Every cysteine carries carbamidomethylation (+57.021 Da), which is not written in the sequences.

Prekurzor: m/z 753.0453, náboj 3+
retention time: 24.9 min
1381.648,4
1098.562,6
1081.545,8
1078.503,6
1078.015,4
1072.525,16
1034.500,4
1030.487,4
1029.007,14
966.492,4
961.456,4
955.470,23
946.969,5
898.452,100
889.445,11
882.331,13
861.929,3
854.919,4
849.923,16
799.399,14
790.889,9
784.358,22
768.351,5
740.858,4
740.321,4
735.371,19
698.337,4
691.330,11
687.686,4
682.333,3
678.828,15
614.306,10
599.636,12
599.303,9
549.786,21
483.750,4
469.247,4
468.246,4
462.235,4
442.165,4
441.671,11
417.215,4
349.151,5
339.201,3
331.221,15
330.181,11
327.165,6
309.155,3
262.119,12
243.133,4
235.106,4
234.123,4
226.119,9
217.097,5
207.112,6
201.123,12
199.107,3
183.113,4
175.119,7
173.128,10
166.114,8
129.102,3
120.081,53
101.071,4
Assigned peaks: y17 2+ (898.452), immonium F (120.081), y18 2+ (955.470), y11 2+ (549.786), y14 2+ (735.371), y16 2+ (849.923), y20 2+ (1072.525), y13 2+ (678.828), y2 (331.221), y15 2+ (799.399), y19 2+ (1029.007), int FN (262.119), b2 (201.123), b3-H2O (330.181), y17-H2O 2+ (889.445), a2 (173.128), y12 2+ (614.306), y15-NH3 2+ (790.889), y2 2+ (166.114), y11-NH3 (1081.545), y1 (175.119), int SF-CO (207.112), y11 (1098.562), int PTQ (327.165), int SF-H2O (217.097), int SFN (349.151), b2-H2O (183.113), int SF (235.106), y4-H2O 2+ (243.133), int FN-CO (234.123), int PTQLEE (698.337), b4 (462.235), immonium Q (101.071), int PT (199.107), int PTQ-H2O (309.155)
Peptide call: LSFNPTQLEEPGSLGPSGDRR [99%]
Modifications: none
Chemical formula: C96H153N29O34
Mass error: +0.3 ppm
Matched intensity: 73%
Cleavages seen: 12 of 20
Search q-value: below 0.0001
Precursor neutral mass: 2256.114 Da
Stretches of unproven order: P11-D19

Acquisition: Cleaved with trypsin. MS used: Orbitrap Exploris 480.